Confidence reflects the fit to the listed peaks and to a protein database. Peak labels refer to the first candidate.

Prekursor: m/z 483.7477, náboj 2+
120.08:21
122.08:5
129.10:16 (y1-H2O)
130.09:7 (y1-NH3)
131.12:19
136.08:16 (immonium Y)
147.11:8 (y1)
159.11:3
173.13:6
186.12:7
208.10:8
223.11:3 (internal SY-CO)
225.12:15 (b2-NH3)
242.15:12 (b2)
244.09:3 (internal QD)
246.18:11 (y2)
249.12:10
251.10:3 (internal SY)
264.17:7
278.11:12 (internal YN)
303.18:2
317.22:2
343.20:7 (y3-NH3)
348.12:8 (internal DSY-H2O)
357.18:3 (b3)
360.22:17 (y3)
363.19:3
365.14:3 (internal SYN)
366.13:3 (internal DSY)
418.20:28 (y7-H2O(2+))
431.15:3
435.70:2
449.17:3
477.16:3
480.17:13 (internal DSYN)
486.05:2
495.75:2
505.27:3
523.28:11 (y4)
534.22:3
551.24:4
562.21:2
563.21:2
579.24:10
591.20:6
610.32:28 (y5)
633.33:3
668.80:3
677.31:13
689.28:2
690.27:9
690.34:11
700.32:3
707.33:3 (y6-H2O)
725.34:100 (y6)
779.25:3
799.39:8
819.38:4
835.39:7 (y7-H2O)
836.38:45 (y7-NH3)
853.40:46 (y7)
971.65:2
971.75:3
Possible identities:
1. IQDSYNVK, confident, 99%
Molecular formula: C42H67N11O15
Calculated monoisotopic mass: 965.4818 Da
Precursor mass error: -1.0 ppm
Share of listed intensity explained: 68%
Protein match: Uncharacterized protein (SS50377_14410, V6LMH3)
Neutral mass: 965.481 Da
Residues the ladder does not order: none

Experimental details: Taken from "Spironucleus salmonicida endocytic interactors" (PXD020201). The sample is from Spironucleus salmonicida. Native anti-HA co-immunoprecipitation from wild-type and HA-CHC transgenic S. salmonicida trophozoites without cross-linking; SDS-PAGE, Instant blue staining, in-gel trypsin digestion; label-free LC-MS/MS on Orbitrap Fusion Lumos; Scaffold spectral-count filtering. The protease used was trypsin. The experiment used Orbitrap Fusion Lumos as its mass spectrometer.